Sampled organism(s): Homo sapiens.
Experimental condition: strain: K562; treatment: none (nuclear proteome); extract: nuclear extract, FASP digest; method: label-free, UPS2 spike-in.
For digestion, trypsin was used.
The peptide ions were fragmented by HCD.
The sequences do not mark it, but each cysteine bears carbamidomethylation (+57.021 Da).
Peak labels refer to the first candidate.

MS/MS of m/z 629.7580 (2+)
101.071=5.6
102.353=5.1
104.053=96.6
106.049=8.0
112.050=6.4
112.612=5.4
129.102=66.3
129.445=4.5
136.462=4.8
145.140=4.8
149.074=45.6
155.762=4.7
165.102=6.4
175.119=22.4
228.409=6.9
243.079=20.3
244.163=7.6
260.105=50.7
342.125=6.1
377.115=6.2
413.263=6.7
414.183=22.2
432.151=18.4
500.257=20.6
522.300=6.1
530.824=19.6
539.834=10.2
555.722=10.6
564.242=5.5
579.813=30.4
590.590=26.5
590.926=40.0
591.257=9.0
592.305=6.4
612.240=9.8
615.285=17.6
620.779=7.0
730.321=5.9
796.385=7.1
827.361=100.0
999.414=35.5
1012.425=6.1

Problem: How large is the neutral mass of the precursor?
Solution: Mass (neutral) 1257.501 Da, computed as (m/z − 1.00728) × 2.

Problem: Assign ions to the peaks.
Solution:
m/z 175.119: y1 +R
m/z 500.257: y4 +TSH
m/z 615.285: y5 +D
m/z 730.321: y6 +D
m/z 827.361: y7 +P
m/z 414.183: y7^2
m/z 999.414: y9 +GD
m/z 564.242: y10^2 +Q
m/z 260.105: b2 +MQ
m/z 432.151: b4 +GD
m/z 555.722: y10-NH3^2
m/z 243.079: b2-NH3
m/z 101.071: imm Q
m/z 104.053: imm M

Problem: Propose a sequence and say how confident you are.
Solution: MQGDPDDTSHR
Confidence: 99%

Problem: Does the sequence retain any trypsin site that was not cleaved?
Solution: No missed cleavages.